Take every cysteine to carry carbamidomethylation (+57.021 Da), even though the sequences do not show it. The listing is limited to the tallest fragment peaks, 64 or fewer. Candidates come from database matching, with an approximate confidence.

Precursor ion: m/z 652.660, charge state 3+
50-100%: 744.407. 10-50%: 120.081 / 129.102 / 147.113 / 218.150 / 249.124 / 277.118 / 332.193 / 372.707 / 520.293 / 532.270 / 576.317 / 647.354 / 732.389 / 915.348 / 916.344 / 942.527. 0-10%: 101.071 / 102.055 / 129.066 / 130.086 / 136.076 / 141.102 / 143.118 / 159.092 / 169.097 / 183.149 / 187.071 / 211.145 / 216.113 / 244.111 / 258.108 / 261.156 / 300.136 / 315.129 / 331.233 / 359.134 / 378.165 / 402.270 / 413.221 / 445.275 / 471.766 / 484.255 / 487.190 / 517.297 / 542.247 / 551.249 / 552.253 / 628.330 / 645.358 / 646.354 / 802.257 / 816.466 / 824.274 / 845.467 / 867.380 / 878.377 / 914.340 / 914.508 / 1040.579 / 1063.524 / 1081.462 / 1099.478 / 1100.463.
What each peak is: [(147.113, "y(1)+"), (261.156, "y(3)+"), (332.193, "y(4)+"), (445.275, "y(5)+"), (576.317, "y(6)+"), (647.354, "y(7)+"), (744.407, "y(8)+"), (372.707, "y(8)++"), (914.508, "y(10)+"), (244.111, "b(2)+"), (359.134, "b(3)+"), (487.190, "b(4)+"), (1099.478, "b(11)+"), (129.102, "y(1)-H2O+"), (130.086, "y(1)-NH3+"), (1081.462, "b(11)-H2O+"), (216.113, "a(2)+"), (129.066, "internal GA"), (141.102, "internal PA-CO"), (169.097, "internal PA"), (183.149, "internal IP-CO"), (187.071, "internal EG"), (211.145, "internal IP"), (258.108, "internal GAE"), (300.136, "internal PAM"), (315.129, "internal GAEG"), (413.221, "internal IPAM"), (484.255, "internal PAMLA"), (101.071, "immonium Q"), (102.055, "immonium E"), (159.092, "immonium W")]
What it could be:
- GWDQGIQGAEGIPAMLAGGK [99%]
Modifications: none; Elemental formula: C85H134N24O27S; Intensity explained: 52%; Source protein: peptidylprolyl isomerase (AXG93_4542s1470, A0A176W365)

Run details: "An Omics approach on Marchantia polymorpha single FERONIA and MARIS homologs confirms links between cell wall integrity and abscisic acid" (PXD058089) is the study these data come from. Sample: Marchantia polymorpha. Digestion protease: trypsin. The instrument in this experiment was Q Exactive Plus; ions were fragmented by HCD.